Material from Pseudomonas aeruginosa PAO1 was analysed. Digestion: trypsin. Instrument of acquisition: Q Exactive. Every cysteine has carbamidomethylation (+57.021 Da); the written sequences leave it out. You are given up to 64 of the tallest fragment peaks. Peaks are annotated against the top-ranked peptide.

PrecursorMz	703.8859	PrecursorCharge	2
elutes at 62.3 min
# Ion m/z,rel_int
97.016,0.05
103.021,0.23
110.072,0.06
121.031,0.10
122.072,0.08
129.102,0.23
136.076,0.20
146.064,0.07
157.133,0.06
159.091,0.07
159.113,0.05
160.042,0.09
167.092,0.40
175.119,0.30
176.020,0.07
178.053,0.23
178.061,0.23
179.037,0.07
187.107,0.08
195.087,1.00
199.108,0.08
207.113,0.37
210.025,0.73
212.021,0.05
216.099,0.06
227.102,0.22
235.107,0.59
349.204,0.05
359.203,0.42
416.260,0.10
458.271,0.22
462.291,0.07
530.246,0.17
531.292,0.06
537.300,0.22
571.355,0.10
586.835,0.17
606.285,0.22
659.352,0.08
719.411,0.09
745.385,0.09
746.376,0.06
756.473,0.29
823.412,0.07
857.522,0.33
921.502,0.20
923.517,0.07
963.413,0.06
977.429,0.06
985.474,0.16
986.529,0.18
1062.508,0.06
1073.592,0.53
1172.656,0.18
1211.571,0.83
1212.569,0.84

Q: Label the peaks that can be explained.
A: 175.119 [y1], 359.203 [y3], 458.271 [y4], 571.355 [y5], 756.473 [y7], 857.522 [y8], 1073.592 [y10], 537.300 [y10++], 1172.656 [y11], 586.835 [y11++], 235.107 [b2], 207.113 [a2], 136.076 [imm Y]

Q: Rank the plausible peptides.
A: AYVSETGKIVPSR (99%)

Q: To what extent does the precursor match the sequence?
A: Against the calculated m/z of 703.8855, the error is +0.5 ppm.

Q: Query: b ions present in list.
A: b2.